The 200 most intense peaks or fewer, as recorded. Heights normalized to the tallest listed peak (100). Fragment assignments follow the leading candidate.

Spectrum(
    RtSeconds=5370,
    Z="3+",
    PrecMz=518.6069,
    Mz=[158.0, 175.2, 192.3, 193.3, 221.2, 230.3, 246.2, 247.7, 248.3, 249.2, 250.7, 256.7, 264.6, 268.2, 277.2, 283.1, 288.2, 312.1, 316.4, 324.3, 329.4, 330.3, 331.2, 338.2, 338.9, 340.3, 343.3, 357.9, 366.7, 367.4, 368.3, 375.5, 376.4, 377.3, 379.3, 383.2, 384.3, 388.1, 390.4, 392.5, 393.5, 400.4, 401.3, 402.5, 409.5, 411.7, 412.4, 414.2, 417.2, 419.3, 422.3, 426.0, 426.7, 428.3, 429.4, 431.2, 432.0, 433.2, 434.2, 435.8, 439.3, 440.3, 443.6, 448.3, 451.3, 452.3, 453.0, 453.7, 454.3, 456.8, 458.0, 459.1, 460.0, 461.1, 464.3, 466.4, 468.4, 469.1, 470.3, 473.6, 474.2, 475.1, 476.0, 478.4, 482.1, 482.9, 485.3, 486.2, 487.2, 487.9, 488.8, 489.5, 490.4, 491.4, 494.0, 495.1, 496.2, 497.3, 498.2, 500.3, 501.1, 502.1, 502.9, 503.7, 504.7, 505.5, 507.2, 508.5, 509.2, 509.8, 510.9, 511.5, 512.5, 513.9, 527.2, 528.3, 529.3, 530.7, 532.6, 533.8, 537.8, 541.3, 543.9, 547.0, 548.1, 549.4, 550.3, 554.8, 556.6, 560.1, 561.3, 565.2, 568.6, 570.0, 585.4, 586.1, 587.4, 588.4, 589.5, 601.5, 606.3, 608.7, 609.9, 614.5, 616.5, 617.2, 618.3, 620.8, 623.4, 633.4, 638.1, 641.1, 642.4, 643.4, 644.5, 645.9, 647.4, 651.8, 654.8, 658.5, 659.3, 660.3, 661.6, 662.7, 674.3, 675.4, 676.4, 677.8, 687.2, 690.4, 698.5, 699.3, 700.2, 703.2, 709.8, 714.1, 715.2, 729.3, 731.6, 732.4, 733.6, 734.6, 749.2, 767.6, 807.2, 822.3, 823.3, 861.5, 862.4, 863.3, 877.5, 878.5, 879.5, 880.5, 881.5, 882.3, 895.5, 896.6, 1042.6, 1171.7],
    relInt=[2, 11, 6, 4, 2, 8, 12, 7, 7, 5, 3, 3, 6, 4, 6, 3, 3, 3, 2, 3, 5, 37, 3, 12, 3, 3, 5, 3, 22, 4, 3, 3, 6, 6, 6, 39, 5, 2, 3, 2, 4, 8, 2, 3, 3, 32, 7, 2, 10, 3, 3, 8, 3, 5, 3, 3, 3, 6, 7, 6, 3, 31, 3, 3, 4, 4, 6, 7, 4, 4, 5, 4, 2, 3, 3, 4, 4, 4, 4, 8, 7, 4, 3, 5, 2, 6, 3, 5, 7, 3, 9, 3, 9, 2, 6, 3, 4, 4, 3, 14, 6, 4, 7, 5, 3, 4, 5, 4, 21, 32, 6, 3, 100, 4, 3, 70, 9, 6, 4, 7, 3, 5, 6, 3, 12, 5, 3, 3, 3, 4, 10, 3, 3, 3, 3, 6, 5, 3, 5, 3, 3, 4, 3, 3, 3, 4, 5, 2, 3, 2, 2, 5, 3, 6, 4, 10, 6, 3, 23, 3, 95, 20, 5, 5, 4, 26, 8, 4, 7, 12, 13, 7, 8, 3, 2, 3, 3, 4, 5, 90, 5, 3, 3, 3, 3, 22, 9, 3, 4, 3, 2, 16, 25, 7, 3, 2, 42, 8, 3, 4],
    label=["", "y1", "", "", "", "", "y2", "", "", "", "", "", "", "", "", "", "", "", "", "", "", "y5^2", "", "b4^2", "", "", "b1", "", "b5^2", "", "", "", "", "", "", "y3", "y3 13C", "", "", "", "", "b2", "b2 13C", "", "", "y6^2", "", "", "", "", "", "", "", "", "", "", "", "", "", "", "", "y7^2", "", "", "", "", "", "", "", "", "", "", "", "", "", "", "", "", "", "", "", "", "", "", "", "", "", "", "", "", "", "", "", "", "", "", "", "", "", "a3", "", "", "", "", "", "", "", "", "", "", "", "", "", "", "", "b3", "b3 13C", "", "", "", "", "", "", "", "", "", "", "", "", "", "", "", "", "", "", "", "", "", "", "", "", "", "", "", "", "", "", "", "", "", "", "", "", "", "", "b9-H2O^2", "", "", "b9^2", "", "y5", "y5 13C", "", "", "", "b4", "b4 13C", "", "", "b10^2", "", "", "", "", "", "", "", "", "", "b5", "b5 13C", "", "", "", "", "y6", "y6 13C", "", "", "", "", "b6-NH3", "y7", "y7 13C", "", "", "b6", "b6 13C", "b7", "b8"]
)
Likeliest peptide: [+229.1629]-LGQFGYFEHAR
Conf.: secure
Modifications: a TMT 6/10/11-plex tag on the N-terminus
Precursor mass error: -0.1 ppm
Matched intensity: 46%
From protein: polynucleotide adenylyltransferase (PAPYR_7757, A0ABQ8UFN2)
Residues: 741-751
Protein's organism: Paratrimastix pyriformis
Observed mass: 1552.799 Da
Residues whose order the peaks leave open: none

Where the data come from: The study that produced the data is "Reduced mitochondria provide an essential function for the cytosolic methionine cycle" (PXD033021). The sample was prepared from Paratrimastix pyriformis. Sample details: material: cells; tmt channels: differential centrifugation subcellular fractions (LOPIT). Proteolysis was carried out with trypsin. MS/MS on Orbitrap Fusion, fragmentation by CID. MS2 resolution: low (0.5 m/z tolerance).